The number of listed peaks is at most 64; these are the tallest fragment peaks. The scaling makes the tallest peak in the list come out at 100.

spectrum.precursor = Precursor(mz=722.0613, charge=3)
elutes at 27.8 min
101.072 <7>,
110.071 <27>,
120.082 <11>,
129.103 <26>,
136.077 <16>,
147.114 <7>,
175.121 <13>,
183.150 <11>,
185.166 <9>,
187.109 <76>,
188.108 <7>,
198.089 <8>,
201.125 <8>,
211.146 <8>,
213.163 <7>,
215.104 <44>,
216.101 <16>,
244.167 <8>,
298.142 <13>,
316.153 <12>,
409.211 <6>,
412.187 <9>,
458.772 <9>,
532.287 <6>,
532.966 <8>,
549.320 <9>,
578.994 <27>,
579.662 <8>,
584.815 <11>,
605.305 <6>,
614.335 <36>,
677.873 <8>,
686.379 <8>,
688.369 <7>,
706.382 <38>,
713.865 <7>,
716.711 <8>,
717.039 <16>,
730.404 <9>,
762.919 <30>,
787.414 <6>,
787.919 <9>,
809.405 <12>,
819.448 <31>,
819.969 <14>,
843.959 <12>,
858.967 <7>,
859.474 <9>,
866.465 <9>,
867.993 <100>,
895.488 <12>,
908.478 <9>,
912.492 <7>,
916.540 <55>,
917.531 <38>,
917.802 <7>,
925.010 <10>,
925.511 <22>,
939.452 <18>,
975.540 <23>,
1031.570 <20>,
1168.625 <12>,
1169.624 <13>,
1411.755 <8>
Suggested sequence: DVTNPLLGSVHDPIFQGAKR
Match confidence: secure, 99%
Formula: C96H154N28O29 | Error: +8.5 ppm | Intensity explained: 63% | Backbone bonds with an ion: 10 of 19 | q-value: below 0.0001 | Protein: endopeptidase La (DEACI_0412, A0A8S0WL26) | Species: Acididesulfobacillus acetoxydans | Order not fixed by the main ion series: D1-V2, P5-L6, S9-V10, P13-K19
Peak labels:
101.072	Imm-Q
110.071	Imm-H
120.082	Imm-F
175.121	y1
183.150	int(PL-CO)
187.109	a2
198.089	int(TN-H2O)
201.125	int(VT)
211.146	int(PL)
215.104	b2
216.101	int(TN)
298.142	b3-H2O
316.153	b3
412.187	b4-H2O
458.772	y8^2+
584.815	y10^2+
614.335	int(PIFQGA)
677.873	y12^2+
706.382	y13^2+
762.919	y14^2+
859.474	y16-NH3^2+
867.993	y16^2+
916.540	y8
925.010	y17^2+
925.511	y17^2+ M+1
975.540	y18^2+
1031.570	y9
1168.625	y10
1169.624	y10 M+1
1411.755	y13

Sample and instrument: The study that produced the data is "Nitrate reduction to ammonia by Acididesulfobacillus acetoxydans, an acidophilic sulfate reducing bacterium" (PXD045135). Sampled organism(s): Acididesulfobacillus acetoxydans. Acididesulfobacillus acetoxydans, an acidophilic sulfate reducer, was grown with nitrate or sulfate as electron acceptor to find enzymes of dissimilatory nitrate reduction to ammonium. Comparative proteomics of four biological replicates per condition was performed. Cells sonicated, proteins reduced, alkylated, captured by protein aggregation capture, trypsin digested, C8 cleanup; nanoLC EASY-nLC1000 C18 50 min gradient, Orbitrap Exploris 480 DDA, MaxQuant LFQ. The sample: strain: DSM 29876; material: cells; medium: anoxic basal medium with glycerol and yeast extract; time: mid-exponential phase; treatment: nitrate as electron acceptor (20 mM nitrate). Proteins were proteolysed with trypsin. Instrument used: Orbitrap Exploris 480. Fragmentation used: HCD.